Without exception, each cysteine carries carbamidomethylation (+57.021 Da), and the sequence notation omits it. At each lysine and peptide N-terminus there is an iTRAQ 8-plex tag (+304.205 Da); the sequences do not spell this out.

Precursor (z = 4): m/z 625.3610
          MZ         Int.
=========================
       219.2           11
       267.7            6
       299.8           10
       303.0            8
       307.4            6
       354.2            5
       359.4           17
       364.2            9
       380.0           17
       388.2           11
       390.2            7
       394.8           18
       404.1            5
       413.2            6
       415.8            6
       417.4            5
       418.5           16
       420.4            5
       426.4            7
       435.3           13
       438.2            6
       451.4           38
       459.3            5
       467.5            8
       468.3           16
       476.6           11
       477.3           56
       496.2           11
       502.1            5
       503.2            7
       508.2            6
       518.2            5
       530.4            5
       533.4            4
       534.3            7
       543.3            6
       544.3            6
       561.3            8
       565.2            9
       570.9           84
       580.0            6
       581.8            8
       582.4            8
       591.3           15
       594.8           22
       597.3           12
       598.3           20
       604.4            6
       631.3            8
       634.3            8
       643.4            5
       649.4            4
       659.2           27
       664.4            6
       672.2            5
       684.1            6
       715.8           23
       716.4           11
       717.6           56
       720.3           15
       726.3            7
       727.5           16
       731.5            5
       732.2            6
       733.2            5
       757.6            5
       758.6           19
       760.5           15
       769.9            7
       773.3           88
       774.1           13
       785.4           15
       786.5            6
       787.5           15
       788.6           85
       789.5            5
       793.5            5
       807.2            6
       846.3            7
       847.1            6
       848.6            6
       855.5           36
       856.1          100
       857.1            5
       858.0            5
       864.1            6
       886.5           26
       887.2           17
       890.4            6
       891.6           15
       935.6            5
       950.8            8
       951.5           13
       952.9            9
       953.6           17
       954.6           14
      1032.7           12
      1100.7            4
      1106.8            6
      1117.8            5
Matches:
1. IEGLAPKLDPEEM(ox)K	near certain, 99%
Modifications: oxidation on M13
Matched intensity: 42%
Source protein: RCG54790, isoform CRA_c (Tomm5, A6IJ86)
Measured neutral mass: 2497.415 Da
Order not shown by the fragments: E2-G3, P6-K7, P10-E11
Peak labels: 451.4 -> y1 | 598.3 -> y2 | 299.8 -> y2++ | 727.5 -> y3 | 953.6 -> y5 | 477.3 -> y5++ | 591.3 -> y7++ | 856.1 -> y9++ | 891.6 -> y10++ | 418.5 -> b1 | 604.4 -> b3 | 717.6 -> b4 | 788.6 -> b5 | 716.4 -> b8++ | 773.3 -> b9++ | 886.5 -> b11++ | 951.5 -> b12++ | 935.6 -> y5-H2O | 789.5 -> b5 13C

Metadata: In terms of species, the sample is from Rattus rattus. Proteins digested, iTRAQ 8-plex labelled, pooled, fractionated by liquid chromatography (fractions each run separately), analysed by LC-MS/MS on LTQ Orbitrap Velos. Recorded for this sample: material: INS-1E insulinoma cells; strain: INS-1E. Proteins were digested with trypsin. Fragmentation: CID; instrument: LTQ Orbitrap Velos. Expect fragment mass errors of up to 0.5 m/z.